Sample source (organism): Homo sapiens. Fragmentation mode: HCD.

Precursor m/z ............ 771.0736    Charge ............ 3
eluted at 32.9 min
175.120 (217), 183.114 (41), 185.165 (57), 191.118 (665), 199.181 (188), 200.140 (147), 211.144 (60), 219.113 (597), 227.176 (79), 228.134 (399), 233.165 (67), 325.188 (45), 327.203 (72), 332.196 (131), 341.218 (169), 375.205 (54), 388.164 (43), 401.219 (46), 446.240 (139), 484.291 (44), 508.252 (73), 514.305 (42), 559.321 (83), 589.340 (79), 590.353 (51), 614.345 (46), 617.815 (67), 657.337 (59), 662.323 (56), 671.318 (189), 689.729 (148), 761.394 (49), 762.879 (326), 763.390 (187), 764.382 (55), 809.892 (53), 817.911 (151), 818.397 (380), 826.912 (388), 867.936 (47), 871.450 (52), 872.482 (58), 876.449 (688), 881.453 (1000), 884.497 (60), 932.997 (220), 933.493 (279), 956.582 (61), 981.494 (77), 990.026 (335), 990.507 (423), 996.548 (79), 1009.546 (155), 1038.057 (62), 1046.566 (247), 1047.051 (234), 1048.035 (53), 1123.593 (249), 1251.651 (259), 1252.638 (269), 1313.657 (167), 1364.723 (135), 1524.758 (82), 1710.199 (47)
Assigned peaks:
- 175.120: y1 +R
- 508.252: y4 +FAD
- 671.318: y5 +Y
- 881.453: y7 +PL
- 1009.546: y8 +K
- 1123.593: y9 +N
- 1251.651: y10 +Q
- 1364.723: y11 +I
- 1524.758: y12 +C(cam)
- 762.879: y12^2+
- 826.912: y13^2+ +Q
- 876.449: y14^2+ +V
- 932.997: y15^2+ +L
- 990.026: y16^2+ +N
- 1046.566: y17^2+ +L
- 219.113: b2 +AF
- 332.196: b3 +L
- 446.240: b4 +N
- 559.321: b5 +L
- 617.815: y10-17^2+
- 817.911: y13-18^2+
- 818.397: y13-17^2+
- 867.936: y14-17^2+
- 981.494: y16-17^2+
- 1038.057: y17-17^2+
- 191.118: a2
- 200.140: LN-28 internal
- 211.144: PL internal
- 228.134: LN internal
- 327.203: NLV internal
- 341.218: LNL internal
- 375.205: FLN internal
- 388.164: VQC(cam) internal
- 484.291: IQNK internal
- 933.493: y15^2+ iso1
Possible sequences: {"AFLNLVQC(cam)IQNKPLYFADR selected as M+1": "90%"}
Elemental formula: C106H164N28O28S
Monoisotopic mass: 2309.1991 Da
Bonds covered: 14 of 18
Protein: Annexin A2 (ANXA2, P07355)
Residues: 255-273
Observed mass: 2310.199 Da (M+1 peak)
Order not fixed by the main ion series: A1-F2, P13-L14, F16-D18